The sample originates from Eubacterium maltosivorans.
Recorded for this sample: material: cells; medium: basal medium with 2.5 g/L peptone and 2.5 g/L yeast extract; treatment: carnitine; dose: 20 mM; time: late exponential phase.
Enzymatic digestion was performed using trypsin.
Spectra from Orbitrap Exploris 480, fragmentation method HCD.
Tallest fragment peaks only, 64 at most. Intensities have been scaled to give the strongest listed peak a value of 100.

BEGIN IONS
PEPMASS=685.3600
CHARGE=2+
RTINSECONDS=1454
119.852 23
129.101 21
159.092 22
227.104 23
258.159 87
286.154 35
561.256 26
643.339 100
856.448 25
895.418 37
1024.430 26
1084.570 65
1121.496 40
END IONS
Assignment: WVLDNVPAAQEK
Match confidence: probable, 90%
Backbone bonds with an ion: 3 of 11; Protein match: Glycerol kinase (glpK, A0A4P9CCW8); Location: 142-153; Observed mass: 1368.705 Da; Order not fixed by the main ion series: W1-V2, L3-D4, N5-V6, P7-K12
Matched peaks: y1-H2O at 129.101, Imm-W at 159.092, a2 at 258.159, b2 at 286.154, y6 at 643.339, y8 at 856.448, y10 at 1084.570